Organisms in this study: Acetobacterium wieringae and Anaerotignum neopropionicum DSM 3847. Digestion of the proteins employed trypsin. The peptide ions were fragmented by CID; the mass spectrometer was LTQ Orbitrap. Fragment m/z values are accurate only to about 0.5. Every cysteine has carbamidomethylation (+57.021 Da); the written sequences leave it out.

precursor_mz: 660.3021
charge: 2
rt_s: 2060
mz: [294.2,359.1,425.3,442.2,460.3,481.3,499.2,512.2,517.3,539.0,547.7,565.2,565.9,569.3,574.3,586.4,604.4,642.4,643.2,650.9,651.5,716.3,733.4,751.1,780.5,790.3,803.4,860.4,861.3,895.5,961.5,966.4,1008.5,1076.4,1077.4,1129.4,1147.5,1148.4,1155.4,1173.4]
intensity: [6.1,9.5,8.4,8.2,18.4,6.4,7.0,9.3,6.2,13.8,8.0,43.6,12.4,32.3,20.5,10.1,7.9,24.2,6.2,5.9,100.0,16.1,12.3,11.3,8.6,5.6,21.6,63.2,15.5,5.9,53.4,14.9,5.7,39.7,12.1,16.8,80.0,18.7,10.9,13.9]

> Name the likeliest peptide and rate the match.
* TAADTGSFGSMFK (0.99)

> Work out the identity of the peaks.
294.2 = y2+, 359.1 = b4+, 425.3 = y3+, 442.2 = b5-H2O+, 460.3 = b5+, 481.3 = y9++, 499.2 = b6-H2O+, 512.2 = y4+, 517.3 = b6+, 539.0 = y10++, 565.2 = y11-H2O++, 569.3 = y5+, 574.3 = y11++, 604.4 = b7+, 651.5 = precursor-H2O++, 716.3 = y6+, 733.4 = b8-H2O+, 790.3 = b9-H2O+, 803.4 = y7+, 860.4 = y8+, 861.3 = y8+ iso1, 895.5 = b10+, 961.5 = y9+, 1008.5 = b11-H2O+, 1076.4 = y10+, 1077.4 = y10+ iso1, 1129.4 = y11-H2O+, 1147.5 = y11+, 1148.4 = y11+ iso1, 1155.4 = b12-H2O+, 1173.4 = b12+

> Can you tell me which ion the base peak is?
The ion observed at m/z 651.5 is precursor-H2O++. It represents the whole peptide after loss of water.

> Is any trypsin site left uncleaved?
There are none.

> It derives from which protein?
AAA family ATPase (FXB42_03320, A0A5D0WV11, Acetobacterium wieringae), residues 70 to 82.